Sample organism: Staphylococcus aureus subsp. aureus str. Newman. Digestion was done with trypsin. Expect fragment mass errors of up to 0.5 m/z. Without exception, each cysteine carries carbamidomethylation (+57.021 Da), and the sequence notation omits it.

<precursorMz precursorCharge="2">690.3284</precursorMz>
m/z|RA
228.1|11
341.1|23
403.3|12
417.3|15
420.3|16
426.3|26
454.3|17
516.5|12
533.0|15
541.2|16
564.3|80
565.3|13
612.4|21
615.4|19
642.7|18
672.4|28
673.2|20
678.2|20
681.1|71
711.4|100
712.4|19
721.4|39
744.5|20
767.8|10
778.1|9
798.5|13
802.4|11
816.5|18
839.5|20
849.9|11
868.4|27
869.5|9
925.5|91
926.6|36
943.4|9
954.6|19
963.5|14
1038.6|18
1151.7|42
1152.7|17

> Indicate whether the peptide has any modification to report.
Affirmative: cyclisation to pyroglutamate on the N-terminus.

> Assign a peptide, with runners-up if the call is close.
[Gln->pyro-Glu]-QWQDKFFNQR
Chance of being right: 0.99

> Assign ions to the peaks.
y3+	417.3
y4+	564.3
y5+	711.4
y6+	839.5
y6++	420.3
y7+	954.6
b3+	426.3
b4+	541.2
b6+	816.5
b7+	963.5
b6-H2O+	798.5
p-H2O++	681.1
y4+ M+1	565.3
y5+ M+1	712.4